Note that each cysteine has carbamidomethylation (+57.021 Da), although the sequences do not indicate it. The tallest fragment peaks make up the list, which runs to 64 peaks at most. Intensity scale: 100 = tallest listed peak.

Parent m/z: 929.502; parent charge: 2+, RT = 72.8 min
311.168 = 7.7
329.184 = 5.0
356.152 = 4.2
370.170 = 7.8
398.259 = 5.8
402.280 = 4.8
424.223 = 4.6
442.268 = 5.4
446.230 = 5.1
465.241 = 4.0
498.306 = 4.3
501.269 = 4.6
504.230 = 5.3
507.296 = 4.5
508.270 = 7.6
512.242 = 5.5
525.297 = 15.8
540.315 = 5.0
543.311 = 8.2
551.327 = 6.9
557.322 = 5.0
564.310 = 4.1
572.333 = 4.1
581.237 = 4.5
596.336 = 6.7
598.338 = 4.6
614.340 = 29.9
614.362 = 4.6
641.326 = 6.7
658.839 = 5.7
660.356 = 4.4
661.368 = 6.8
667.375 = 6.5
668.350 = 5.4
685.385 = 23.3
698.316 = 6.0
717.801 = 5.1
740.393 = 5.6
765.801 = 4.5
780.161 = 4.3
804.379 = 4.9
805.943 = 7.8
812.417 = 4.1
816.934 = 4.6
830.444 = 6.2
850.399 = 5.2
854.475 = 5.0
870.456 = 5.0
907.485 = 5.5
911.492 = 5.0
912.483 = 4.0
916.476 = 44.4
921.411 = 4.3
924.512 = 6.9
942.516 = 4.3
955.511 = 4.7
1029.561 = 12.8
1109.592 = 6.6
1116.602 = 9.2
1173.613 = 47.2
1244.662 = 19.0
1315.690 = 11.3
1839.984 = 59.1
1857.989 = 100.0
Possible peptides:
1) QTVLTAAGSIGQASGDLLR | very high
Modified residues: none | Formula: C78H136N24O28 | Calculated monoisotopic mass: 1856.9956 Da | Bonds covered: 9 of 18 | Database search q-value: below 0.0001 | Protein's organism: Bos taurus | Precursor neutral mass: 1856.989 Da | Order not fixed by the main ion series: Q1-V3, G11-A13, S14-R19
Peaks accounted for: {"311.168": "b_3-H2O", "329.184": "b_3", "442.268": "b_4", "498.306": "y_4-H2O", "525.297": "b_5-H2O", "543.311": "b_5", "596.336": "b_6-H2O", "614.340": "b_6", "660.356": "y_6", "667.375": "b_7-H2O", "668.350": "b_7-NH3", "685.385": "b_7", "805.943": "y_17-H2O^2", "812.417": "b_9-NH3", "916.476": "y_9", "924.512": "b_10-H2O", "942.516": "b_10", "1029.561": "y_10", "1109.592": "b_12-H2O", "1116.602": "y_11", "1173.613": "y_12", "1244.662": "y_13", "1315.690": "y_14", "1857.989": "p"}

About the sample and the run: Sampled organism(s): Bos taurus. Proteins were cut into peptides with trypsin. For these measurements the instrument was timsTOF Pro.